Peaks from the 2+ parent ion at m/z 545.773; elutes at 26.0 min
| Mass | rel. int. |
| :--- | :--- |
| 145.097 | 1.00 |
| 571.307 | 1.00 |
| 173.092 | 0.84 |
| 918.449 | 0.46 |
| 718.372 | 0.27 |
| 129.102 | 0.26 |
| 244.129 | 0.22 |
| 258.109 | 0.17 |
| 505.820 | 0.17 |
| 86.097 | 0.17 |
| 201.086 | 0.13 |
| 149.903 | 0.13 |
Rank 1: TAAEAEAQATK 0.90
Formula: C44H75N13O19 | Calculated monoisotopic mass: 1089.5302 Da | Intensity explained: 66% | Cleavages seen: 3 of 10 | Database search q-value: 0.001 | Protein match: Band 7 domain-containing protein (RAM_11790, A0A9R0NUF7) | Position in protein: 341-351 | Species: Amycolatopsis mediterranei | Order not shown by the fragments: T1-A2, A5-K11
Labelled peaks:
- 718.37: y7
- 918.45: y9
- 173.09: b2
- 244.13: b3
- 129.10: y1-H2O
- 145.10: a2
- 201.09: int. AE

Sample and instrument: Taxon: Amycolatopsis mediterranei S699. The sample: material: cells. Proteolysis: trypsin. Instrument used: Q Exactive.